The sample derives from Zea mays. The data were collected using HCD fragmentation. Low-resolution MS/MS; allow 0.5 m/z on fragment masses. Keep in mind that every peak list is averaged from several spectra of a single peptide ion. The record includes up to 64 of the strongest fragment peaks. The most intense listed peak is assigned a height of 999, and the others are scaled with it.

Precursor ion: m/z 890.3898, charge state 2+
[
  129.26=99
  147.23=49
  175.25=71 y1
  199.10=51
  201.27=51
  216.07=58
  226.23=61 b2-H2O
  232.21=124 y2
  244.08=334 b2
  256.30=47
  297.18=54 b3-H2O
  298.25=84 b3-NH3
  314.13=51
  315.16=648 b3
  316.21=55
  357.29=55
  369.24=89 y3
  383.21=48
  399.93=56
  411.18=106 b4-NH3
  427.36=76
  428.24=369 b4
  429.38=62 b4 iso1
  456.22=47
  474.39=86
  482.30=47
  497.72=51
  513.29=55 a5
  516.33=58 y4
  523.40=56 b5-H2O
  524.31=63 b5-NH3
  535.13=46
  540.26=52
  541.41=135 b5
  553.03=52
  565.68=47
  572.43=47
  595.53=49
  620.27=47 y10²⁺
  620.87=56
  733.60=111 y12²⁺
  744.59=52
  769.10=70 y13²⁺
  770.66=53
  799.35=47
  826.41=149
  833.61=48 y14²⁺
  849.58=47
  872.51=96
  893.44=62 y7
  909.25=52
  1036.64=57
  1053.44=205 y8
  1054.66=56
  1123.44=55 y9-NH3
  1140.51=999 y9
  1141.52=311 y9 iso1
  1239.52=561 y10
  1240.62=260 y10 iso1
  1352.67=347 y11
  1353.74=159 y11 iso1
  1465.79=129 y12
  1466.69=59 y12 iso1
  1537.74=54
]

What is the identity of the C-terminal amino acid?
R = arginine.

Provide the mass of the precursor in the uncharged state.
1778.765 Da, the result of (m/z minus 1.00728) times 2.

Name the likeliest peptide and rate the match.
NEALLVSC(+57.02)C(+57.02)GC(+57.02)FHGR, 99%

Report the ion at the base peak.
Ion y9 is the peak at m/z 1140.51: the last 9 residues (SCCGCFHGR), charge 1+.

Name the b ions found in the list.
b2, b3, b4 and b5.